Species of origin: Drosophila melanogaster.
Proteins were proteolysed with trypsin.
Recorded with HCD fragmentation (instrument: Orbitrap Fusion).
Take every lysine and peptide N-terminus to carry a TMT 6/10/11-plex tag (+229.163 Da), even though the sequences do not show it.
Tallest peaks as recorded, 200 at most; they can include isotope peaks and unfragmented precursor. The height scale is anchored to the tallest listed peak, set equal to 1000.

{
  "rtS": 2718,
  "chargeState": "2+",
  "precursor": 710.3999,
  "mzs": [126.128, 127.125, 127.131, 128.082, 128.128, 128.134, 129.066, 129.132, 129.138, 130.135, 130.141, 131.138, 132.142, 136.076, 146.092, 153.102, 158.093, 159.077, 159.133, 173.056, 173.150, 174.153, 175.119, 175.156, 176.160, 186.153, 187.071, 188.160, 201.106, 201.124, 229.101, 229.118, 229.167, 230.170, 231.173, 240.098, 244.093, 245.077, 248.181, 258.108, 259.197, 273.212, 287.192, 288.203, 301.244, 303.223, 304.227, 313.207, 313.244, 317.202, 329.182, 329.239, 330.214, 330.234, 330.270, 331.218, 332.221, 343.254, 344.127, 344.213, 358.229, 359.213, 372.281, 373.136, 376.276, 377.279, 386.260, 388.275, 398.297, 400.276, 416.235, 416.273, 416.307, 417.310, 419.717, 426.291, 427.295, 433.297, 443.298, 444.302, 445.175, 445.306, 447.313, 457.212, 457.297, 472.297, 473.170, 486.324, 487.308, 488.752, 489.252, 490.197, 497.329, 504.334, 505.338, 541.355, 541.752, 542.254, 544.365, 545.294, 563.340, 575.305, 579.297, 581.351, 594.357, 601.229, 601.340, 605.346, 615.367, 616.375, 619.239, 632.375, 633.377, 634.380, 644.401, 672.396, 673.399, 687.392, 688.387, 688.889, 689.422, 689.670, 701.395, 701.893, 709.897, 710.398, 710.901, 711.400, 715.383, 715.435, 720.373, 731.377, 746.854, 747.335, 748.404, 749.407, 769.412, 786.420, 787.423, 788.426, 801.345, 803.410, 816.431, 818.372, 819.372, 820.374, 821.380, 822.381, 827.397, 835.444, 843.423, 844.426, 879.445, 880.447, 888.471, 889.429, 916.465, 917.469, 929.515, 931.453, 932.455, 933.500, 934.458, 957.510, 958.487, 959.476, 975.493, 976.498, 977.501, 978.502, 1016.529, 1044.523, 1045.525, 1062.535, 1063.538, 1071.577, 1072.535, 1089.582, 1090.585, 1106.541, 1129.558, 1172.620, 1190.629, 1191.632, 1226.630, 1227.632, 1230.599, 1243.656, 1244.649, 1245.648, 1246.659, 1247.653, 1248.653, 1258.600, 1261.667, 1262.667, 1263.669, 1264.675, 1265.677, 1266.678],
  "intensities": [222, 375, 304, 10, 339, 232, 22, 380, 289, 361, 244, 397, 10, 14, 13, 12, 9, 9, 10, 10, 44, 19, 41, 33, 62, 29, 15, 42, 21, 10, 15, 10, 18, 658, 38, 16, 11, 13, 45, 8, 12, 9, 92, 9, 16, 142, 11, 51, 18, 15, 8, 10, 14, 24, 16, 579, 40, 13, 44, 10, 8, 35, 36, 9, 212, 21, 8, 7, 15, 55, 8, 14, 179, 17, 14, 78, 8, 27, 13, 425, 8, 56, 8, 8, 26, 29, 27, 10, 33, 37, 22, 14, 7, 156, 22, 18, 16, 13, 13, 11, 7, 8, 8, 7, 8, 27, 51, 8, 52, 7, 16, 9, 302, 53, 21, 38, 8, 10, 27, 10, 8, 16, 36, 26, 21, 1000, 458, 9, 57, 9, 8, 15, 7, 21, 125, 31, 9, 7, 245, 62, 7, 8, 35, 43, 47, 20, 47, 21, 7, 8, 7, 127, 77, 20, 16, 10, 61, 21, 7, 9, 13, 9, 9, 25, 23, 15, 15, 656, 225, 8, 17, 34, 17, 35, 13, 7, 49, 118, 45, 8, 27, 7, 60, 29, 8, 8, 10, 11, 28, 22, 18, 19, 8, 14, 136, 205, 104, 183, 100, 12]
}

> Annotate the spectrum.
y1 376.276; y2 504.334; y3 633.377; y4 748.404; y5 879.445; y6 976.498; y6++ 488.752; y7 1089.582; y7++ 545.294; b1 331.218; b2 444.302; b3 541.355; b4 672.396; b5 787.423; b6 916.465; b7 1044.523; y2-H2O 486.324; y2-NH3 487.308; y3-H2O 615.367; y4-NH3 731.377; y6-H2O 958.487; y6-NH3 959.476; y7-H2O 1071.577; b2-H2O 426.291; b5-H2O 769.412; a1 303.223; a2 416.307; a4 644.401; a6 888.471; a7 1016.529; precursor-H2O++ 701.395; precursor++ 710.398; PM-CO internal 201.106; PM internal 229.101; EQ-H2O internal 240.098; DE internal 245.077; EQ internal 258.108; PMD internal 344.127; DEQ internal 373.136; LPMD internal 457.212; PMDE internal 473.170; PMDEQ internal 601.229; intact tag 230.170; tag reporter 126.128; tag reporter 127.125; tag reporter 127.131; tag reporter 128.128; tag reporter 128.134; tag reporter 129.132; tag reporter 129.138; tag reporter 130.135; tag reporter 130.141; tag reporter 131.138; tag reporter 13C 132.142; intact tag 13C 231.173; a1 13C 304.227; b1 13C 332.221; y1 13C 377.279; a2 13C 417.310; b2-H2O 13C 427.295; b2 13C 445.306; y6++ 13C 489.252; y2 13C 505.338; y3-H2O 13C 616.375; y3 13C 634.380; b4 13C 673.399; precursor-H2O++ 13C 701.893; precursor++ 13C 710.901; precursor++ 13C2 711.400; y4 13C 749.407; b5 13C 788.426; y5 13C 880.447; b6 13C 917.469; y6 13C 977.501; y6 13C2 978.502; b7 13C 1045.525; y7 13C 1090.585

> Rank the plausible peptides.
TLPMDEQK - 99%

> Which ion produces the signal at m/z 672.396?
Peak at m/z 672.396, assigned b4: the first 4 residues (TLPM), charge 1+.

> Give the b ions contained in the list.
b1, b2, b3, b4, b5, b6 and b7.

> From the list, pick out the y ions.
y1, y2, y3, y4, y5, y6 and y7.